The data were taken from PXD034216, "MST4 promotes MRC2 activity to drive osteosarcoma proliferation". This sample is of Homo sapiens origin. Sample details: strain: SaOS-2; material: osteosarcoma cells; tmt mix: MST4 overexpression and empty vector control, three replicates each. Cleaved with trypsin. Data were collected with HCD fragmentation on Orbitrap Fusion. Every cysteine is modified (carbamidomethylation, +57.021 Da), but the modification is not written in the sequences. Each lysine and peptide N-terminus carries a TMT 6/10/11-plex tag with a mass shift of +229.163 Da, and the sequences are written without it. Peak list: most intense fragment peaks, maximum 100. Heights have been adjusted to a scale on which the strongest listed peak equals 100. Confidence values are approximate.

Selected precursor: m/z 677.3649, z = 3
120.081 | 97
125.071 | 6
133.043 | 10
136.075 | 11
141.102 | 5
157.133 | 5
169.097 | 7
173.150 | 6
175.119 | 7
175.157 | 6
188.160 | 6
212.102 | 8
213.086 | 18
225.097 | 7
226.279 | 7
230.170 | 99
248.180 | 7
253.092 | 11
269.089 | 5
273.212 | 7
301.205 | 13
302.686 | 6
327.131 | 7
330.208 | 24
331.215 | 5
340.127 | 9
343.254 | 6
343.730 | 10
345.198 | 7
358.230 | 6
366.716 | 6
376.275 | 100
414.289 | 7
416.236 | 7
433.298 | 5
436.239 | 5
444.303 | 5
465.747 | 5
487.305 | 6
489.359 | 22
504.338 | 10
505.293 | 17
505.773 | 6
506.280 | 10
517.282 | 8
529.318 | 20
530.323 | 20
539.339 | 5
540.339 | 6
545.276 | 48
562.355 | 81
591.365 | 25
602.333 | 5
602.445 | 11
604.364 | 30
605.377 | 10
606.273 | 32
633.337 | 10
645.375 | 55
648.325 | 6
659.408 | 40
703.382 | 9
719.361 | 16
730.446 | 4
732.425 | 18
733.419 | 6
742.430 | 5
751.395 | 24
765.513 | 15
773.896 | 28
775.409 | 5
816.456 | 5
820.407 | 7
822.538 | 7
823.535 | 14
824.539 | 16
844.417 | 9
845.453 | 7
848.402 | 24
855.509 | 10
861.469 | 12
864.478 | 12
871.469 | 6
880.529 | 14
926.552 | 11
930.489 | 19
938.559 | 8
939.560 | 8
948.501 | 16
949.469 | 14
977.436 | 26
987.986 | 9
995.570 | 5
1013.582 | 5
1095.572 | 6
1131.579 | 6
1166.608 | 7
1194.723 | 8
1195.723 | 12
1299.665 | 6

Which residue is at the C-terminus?
Lysine (K).

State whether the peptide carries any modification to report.
No reportable modification.

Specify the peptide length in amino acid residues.
13 residues in total.

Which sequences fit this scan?
QFVQESFALCSQK
Confidence: 99%
Alternatives: none close

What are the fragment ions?
y1	376.275
cleaved tag	230.170
imm(F)	120.081
b3	604.364
y3	591.365
y4	751.395
b6-H2O	930.489
b4	732.425
b2	505.293
b6	948.501
b5	861.469
y5	864.478
y2	504.338
imm(C(cam))	133.043
b8	1166.608
b1	358.230
y2-NH3	487.305
b7	1095.572

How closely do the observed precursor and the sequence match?
Using the theoretical m/z of 677.3642, one obtains an error of +1.0 ppm.